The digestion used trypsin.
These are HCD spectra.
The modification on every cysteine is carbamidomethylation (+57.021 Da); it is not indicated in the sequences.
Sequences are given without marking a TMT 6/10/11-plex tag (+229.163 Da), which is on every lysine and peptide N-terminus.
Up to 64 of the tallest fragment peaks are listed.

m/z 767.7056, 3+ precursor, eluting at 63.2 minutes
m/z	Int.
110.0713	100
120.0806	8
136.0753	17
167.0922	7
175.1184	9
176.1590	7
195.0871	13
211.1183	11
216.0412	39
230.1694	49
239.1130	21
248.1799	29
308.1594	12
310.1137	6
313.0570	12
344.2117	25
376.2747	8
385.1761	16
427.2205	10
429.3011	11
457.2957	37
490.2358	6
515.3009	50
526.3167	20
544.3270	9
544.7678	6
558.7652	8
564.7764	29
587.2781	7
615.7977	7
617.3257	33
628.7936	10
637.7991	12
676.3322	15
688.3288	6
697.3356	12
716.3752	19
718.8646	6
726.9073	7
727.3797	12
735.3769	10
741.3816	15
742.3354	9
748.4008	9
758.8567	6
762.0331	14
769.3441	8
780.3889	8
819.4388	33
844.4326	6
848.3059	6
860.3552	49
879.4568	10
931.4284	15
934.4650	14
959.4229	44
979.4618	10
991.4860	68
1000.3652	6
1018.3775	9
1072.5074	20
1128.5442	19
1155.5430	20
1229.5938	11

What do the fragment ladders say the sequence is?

Taking the precursor at m/z 767.7056 with its charge of 3+, we get a neutral mass of 2300.095 Da.

y ions, from the C-terminus, starting at water plus a proton (19.018):
y(n) 748.4008: +729.3830 = a gap (residues unknown)
y(n) 819.4388: +71.0380 = A
y(n) 934.4650: +115.0262 = D
y(n) 991.4860: +57.0210 = G
y(n) 1128.5442: +137.0582 = H
y(n) 1229.5938: +101.0496 = T
Last y -> MH+ (whole peptide): 1071.51 = a gap (residues unknown)

Beginning at a proton (1.007), read the b ions from the N-terminus:
b1 344.2117: +343.2044 = N with the terminal +229.16
b2 457.2957: +113.0840 = L/I
b3 617.3257: +160.0300 = C(+57.02)
b4 860.3552: +243.0295 = Y(+79.97)
b5 959.4229: +99.0677 = V
b6 1072.5074: +113.0845 = L/I

That gives NLCY[Phospho]VLTHGDA[729.3830 Da]; these steps do not settle the rest. L is written for L/I.

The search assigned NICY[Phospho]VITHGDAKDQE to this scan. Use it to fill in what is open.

729.3830 = K[TMT6plex]DQE (calculated 729.386)
Its calculated mass is 2300.091 Da, and the precursor gives 2300.095.

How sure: 0.99
Annotated peaks:
imm(H) 110.0713
imm(Y) 136.0753
internal HG-CO 167.0922
internal HG 195.0871
internal TH-CO 211.1183
imm(Y(ph)) 216.0412
tag ion 230.1694
internal TH 239.1130
internal HGD 310.1137
b1 344.2117
a2 429.3011
b2 457.2957
internal DAK 544.3270
y8++ 564.7764
b3 617.3257
y4 748.4008
precursor-NH3+++ 762.0331
y5 819.4388
b4 860.3552
a5 931.4284
y6 934.4650
b5 959.4229
y7 991.4860
b6 1072.5074
y8 1128.5442
b7-H2O 1155.5430
y9 1229.5938